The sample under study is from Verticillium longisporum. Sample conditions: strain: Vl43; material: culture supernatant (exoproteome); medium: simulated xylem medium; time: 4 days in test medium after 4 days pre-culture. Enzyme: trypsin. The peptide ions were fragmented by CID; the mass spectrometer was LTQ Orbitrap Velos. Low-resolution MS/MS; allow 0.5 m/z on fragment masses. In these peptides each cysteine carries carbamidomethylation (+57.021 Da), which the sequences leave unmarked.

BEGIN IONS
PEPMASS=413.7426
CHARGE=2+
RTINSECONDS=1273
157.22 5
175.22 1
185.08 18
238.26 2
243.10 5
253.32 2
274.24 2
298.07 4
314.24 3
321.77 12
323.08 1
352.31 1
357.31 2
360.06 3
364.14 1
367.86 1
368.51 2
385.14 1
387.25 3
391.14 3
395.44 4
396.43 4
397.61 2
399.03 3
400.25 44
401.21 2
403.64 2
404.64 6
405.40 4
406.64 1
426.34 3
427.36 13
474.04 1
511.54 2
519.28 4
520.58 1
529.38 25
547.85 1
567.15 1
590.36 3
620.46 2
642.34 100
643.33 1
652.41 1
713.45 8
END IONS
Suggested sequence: IALEPQR
Estimated confidence: 99%
Modifications: none
Elemental formula: C36H63N11O11
Observed mass: 825.471 Da
Residues whose order the peaks leave open: P5-R7
Peak identities:
m/z 400.25: y3
m/z 529.38: y4
m/z 642.34: y5
m/z 321.77: y5^2
m/z 713.45: y6
m/z 185.08: b2
m/z 298.07: b3
m/z 427.36: b4
m/z 401.21: y3 13C
m/z 643.33: y5 13C